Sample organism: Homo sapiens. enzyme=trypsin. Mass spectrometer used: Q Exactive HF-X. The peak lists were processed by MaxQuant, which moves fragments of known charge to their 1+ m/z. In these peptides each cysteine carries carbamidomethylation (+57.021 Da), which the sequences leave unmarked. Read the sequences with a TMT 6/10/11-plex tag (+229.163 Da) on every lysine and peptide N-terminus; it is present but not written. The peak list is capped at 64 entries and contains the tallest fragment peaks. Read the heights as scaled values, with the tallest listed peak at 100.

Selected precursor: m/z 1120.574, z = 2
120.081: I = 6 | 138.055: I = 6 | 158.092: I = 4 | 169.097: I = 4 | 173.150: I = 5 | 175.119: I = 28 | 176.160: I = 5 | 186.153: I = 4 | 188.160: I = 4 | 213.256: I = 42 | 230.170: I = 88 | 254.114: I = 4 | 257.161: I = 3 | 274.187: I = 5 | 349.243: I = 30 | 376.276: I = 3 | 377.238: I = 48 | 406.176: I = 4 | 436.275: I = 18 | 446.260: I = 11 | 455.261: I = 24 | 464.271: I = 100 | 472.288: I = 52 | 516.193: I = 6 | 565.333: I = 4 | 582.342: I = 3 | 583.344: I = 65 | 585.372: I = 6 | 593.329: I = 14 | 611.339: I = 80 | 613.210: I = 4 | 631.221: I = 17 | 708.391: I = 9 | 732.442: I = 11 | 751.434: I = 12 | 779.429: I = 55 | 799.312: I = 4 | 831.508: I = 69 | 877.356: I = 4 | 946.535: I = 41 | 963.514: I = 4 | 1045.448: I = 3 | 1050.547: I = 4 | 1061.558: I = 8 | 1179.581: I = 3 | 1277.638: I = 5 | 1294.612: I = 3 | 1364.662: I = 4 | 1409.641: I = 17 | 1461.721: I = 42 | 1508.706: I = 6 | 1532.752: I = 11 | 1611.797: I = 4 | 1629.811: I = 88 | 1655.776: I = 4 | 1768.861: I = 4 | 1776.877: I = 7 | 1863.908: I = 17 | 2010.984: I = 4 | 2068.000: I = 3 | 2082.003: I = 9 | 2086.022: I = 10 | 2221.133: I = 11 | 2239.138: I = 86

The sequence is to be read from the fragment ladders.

Given a precursor m/z of 1120.574 and a charge of 2+, the neutral mass equals 2239.133 Da.

y series from the C-terminal end, starting value H2O + H+ (19.018):
y1 175.119: +156.101 = R
y2 274.187: +99.068 = V
y4 472.288: +198.101 = a gap (could be P + T, in either order)
y5 585.372: +113.084 = L/I
y6 732.442: +147.070 = F
y7 831.508: +99.066 = V
y8 946.535: +115.027 = D
y9 1061.558: +115.023 = D
y11 1277.638: +216.080 = a gap (could be D + T, or E + S, in either order)
y12 1364.662: +87.024 = S
y13 1461.721: +97.059 = P
y14 1532.752: +71.031 = A
y15 1629.811: +97.059 = P
y16 1776.877: +147.066 = F
y17 1863.908: +87.031 = S
Remainder from the last y ion to MH+: 376.23 = F with the terminal +229.16

b-ion series, N-terminus onward, starting at 1.007 (a proton):
b1 377.238: +376.231 = F with the terminal +229.16
b2 464.271: +87.033 = S
b3 611.339: +147.068 = F
b4 708.391: +97.052 = P
b5 779.429: +71.038 = A
b7 963.514: +184.085 = a gap (could be P + S, in either order)
b8 1050.547: +87.033 = S
b9 1179.581: +129.034 = E
b10 1294.612: +115.031 = D
b11 1409.641: +115.029 = D
b12 1508.706: +99.065 = V
b13 1655.776: +147.070 = F
b14 1768.861: +113.085 = L/I

These singly charged ions give only part of the sequence: FSFPAPSSEDDVFL[198.101]VR. L = Leu or Ile.

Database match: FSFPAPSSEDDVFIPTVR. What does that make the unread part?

The gap of 198.101 is PT, calculated 198.100.
The peptide's calculated mass is 2239.136 Da.

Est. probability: 99%
Ions assigned:
| m/z | ion |
|---|---|
| 464.27 | b2 |
| 230.17 | intact tag |
| 1629.81 | y15 |
| 611.34 | b3 |
| 831.51 | y7 |
| 583.34 | a3 |
| 779.43 | b5 |
| 472.29 | y4 |
| 377.24 | b1 |
| 1461.72 | y13 |
| 946.54 | y8 |
| 349.24 | a1 |
| 175.12 | y1 |
| 455.26 | y4-NH3 |
| 436.28 | a2 |
| 631.22 | PSSEDD internal |
| 1409.64 | b11 |
| 1863.91 | y17 |
| 593.33 | b3-H2O |
| 751.43 | a5 |
| 732.44 | y6 |
| 446.26 | b2-H2O |
| 1532.75 | y14 |
| 708.39 | b4 |
| 1061.56 | y9 |
| 1776.88 | y16 |
| 516.19 | PSSED internal |
| 585.37 | y5 |
| 1508.71 | b12 |
| 120.08 | Imm-F |
| 1277.64 | y11 |
| 274.19 | y2 |
| 169.10 | PA internal |
| 1655.78 | b13 |
| 1364.66 | y12 |
| 963.51 | b7 |
| 1050.55 | b8 |
| 1768.86 | b14 |
| 158.09 | y1-NH3 |
| 1611.80 | y15-H2O |
| 257.16 | y2-NH3 |
| 1294.61 | b10 |
| 1179.58 | b9 |